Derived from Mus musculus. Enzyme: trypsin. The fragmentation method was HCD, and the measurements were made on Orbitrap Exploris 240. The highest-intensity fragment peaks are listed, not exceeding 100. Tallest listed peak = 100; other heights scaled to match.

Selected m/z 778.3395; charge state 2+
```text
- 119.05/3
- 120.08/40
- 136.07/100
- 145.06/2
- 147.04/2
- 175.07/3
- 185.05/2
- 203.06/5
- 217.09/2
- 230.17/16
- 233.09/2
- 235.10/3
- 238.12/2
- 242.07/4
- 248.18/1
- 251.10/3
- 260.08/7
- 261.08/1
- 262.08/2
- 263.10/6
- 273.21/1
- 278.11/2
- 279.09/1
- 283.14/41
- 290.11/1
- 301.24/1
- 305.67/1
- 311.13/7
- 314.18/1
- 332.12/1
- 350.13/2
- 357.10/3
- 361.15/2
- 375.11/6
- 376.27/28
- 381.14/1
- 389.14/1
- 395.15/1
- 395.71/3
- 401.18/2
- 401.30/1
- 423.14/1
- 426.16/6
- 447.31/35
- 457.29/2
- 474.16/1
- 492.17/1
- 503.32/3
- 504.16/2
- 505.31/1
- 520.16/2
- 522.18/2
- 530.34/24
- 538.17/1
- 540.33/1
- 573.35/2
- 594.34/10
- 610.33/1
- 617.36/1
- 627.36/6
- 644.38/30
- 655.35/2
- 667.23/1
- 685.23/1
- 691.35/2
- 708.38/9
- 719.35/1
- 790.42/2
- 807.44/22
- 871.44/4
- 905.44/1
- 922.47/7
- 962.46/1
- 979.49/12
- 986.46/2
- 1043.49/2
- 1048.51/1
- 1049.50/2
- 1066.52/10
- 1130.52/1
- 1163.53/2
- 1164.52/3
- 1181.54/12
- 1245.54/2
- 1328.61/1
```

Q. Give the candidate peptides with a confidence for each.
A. {"YFDSGDYNM[Oxidation]AK[TMT6plex]": "99%"}

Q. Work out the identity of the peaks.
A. [(376.27, "y1 +K[TMT6plex]"), (447.31, "y2 +A"), (594.34, "y3 +M[Oxidation]"), (708.38, "y4 +N"), (871.44, "y5 +Y"), (986.46, "y6 +D"), (1043.49, "y7 +G"), (1130.52, "y8 +S"), (1245.54, "y9 +D"), (311.13, "b2 +YF"), (426.16, "b3 +D"), (685.23, "b6 +SGD"), (530.34, "y3-CH4SO"), (644.38, "y4-CH4SO"), (691.35, "y4-NH3"), (807.44, "y5-CH4SO"), (922.47, "y6-CH4SO"), (979.49, "y7-CH4SO"), (1066.52, "y8-CH4SO"), (1181.54, "y9-CH4SO"), (1328.61, "y10-CH4SO"), (667.23, "b6-H2O"), (283.14, "a2"), (145.06, "int(SG)"), (175.07, "int(DS-CO)"), (185.05, "int(DS-H2O)"), (203.06, "int(DS)"), (235.10, "int(FD-CO)"), (242.07, "int(DSG-H2O)"), (251.10, "int(DY-CO)"), (260.08, "int(DSG)"), (262.08, "int(NM[Oxidation])"), (263.10, "int(FD)"), (278.11, "int(YN)"), (279.09, "int(DY)"), (332.12, "int(FDS-H2O)"), (350.13, "int(FDS)"), (375.11, "int(DSGD)"), (423.14, "int(SGDY)"), (120.08, "imm F"), (136.07, "imm Y"), (230.17, "cleaved tag")]

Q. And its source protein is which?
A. Alpha-endosulfine (Ensa, P60840), residues 64 to 74 (other genes whose proteins hold it: 1).

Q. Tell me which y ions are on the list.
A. y1, y2, y3, y4, y5, y6, y7, y8 and y9.

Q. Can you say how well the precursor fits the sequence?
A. From the calculated m/z, 778.3505, an error of -14.1 ppm follows.

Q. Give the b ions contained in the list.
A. b2, b3 and b6.